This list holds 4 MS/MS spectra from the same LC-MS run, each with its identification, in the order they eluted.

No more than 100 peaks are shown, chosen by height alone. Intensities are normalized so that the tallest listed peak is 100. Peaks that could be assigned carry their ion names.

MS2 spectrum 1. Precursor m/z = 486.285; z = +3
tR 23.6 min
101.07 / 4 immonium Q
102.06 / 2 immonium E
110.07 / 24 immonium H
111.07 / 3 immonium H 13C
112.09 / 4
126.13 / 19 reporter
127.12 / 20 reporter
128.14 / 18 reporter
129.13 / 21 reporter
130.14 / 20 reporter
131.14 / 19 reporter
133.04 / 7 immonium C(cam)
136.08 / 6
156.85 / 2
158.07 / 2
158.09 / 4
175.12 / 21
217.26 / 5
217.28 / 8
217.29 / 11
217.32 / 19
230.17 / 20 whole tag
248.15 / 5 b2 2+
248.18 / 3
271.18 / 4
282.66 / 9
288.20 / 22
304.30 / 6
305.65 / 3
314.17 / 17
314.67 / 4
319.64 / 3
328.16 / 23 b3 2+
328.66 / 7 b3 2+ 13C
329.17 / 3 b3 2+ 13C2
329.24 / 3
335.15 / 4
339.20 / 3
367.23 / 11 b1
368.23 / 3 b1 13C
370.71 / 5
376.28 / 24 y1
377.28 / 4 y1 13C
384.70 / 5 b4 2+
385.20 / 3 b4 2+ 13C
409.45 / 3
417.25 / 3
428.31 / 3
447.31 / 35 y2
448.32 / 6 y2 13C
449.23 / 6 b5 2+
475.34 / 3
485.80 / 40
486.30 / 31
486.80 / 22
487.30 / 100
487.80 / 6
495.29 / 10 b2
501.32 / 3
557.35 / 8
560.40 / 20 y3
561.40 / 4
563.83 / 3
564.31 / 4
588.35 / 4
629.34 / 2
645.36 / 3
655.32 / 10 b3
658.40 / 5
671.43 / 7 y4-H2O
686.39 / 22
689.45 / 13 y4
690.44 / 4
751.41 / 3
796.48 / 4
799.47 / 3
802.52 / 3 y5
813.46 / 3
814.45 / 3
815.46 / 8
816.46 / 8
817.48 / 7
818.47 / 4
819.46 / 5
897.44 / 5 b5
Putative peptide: (+229.16)-HQC(+57.02)LELAK(+229.16) (firm)
Residues the ladder does not order: none

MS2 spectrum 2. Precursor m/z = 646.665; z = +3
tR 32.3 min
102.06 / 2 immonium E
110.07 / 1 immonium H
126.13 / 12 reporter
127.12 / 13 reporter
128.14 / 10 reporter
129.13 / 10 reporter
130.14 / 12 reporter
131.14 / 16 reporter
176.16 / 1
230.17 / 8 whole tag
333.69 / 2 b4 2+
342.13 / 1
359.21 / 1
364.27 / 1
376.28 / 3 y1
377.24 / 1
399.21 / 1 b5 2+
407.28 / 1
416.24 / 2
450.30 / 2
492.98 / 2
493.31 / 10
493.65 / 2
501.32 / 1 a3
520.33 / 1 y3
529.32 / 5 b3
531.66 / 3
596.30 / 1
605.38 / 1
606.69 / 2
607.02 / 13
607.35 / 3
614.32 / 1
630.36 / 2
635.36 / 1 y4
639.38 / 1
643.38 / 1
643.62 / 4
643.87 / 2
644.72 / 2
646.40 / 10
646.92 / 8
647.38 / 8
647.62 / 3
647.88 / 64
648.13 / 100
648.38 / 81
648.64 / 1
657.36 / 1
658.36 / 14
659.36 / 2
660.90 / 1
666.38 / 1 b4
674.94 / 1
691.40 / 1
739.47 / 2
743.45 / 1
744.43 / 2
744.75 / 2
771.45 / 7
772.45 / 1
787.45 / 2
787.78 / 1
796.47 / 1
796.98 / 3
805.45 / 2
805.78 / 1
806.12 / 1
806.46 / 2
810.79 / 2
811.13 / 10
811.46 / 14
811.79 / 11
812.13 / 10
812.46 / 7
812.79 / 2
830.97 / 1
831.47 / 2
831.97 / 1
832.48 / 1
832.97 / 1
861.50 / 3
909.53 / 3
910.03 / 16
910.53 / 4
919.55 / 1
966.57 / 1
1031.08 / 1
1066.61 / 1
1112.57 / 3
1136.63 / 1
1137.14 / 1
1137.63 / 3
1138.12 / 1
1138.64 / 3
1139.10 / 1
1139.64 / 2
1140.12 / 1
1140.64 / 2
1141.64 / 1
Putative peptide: (+229.16)-AVEHMFETEDGSK(+229.16) (good)
Residues the ladder does not order: A1-E3, F6-E9, G11-S12

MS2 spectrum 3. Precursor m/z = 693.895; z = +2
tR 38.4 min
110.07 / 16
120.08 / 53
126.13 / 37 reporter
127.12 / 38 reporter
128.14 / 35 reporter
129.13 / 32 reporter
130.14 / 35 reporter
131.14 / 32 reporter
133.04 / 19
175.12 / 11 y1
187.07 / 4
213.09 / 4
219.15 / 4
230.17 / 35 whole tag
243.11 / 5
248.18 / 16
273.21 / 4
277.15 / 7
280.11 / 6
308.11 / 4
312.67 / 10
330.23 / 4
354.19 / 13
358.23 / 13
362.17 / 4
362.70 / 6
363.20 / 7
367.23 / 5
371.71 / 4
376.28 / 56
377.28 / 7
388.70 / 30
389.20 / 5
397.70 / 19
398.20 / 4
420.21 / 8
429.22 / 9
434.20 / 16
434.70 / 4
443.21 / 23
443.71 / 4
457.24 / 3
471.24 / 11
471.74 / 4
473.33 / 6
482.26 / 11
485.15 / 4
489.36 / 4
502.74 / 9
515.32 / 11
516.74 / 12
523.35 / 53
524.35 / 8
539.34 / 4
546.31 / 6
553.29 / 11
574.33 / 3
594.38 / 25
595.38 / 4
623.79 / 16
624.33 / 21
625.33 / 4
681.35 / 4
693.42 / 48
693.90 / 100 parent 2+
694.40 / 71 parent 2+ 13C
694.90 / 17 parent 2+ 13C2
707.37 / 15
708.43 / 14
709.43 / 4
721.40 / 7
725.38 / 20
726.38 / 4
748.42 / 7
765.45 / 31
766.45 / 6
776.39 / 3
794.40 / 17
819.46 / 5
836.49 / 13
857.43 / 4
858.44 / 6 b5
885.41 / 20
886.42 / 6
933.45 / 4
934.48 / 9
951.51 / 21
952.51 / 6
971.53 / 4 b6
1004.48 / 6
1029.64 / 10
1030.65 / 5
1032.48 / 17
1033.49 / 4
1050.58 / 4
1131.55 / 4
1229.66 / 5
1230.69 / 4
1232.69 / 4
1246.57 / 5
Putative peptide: (+229.16)-EQELELLQR (good)
Residues the ladder does not order: E1-E5, L7-Q8
Looks chimeric with: (+229.16)-HDAATC(+57.02)FVDAGNAFK(+229.16) (3+), giving y1 376.28, y2 523.35, b3 553.29, y3 594.38, b4 624.33, y4 708.43, b5 725.38, y5 765.45, y6 836.49, b6 885.41, y7 951.51, b7 1032.48, y8 1050.58, b8 1131.55, b9 1246.57

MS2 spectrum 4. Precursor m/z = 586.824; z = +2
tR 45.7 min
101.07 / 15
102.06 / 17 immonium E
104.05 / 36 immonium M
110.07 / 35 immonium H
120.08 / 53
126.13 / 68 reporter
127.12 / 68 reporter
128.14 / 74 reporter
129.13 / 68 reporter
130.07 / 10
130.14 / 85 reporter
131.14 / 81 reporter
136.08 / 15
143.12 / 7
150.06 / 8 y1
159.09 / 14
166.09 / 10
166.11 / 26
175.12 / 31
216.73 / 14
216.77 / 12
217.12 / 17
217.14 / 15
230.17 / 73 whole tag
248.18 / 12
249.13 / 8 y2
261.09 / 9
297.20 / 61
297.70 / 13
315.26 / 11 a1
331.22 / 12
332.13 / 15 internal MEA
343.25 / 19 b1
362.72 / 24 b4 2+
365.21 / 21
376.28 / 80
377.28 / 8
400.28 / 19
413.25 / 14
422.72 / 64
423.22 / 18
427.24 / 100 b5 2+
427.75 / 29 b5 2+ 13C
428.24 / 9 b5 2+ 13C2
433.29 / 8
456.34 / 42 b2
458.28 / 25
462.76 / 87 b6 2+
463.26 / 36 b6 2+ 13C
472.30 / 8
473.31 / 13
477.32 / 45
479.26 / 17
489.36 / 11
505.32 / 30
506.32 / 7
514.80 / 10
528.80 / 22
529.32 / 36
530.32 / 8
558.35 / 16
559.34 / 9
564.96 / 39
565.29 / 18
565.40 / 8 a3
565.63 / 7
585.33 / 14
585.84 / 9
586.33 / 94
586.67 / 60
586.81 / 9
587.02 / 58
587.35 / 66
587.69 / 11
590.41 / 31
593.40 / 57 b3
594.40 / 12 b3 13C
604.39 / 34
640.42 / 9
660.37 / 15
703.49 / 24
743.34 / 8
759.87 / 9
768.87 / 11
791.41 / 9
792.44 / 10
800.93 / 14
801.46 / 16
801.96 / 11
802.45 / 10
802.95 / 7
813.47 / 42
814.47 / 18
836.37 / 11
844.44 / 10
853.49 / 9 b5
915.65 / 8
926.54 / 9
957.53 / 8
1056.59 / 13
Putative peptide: (+229.16)-ILHMEAVM (firm)
Residues the ladder does not order: none

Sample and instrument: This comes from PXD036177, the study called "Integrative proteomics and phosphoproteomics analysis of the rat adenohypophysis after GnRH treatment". Source species: Rattus norvegicus. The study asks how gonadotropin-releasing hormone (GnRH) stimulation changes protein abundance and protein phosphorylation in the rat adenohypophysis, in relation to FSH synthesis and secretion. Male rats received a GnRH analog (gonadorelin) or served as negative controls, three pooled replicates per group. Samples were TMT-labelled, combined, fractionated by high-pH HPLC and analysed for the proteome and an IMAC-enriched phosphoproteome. Recorded for this sample: material: adenohypophysis; multiplexed conditions: negative control and GnRH (gonadorelin) treated. Digestion was done with trypsin. Tandem mass spectra were obtained on Q Exactive HF by means of HCD fragmentation.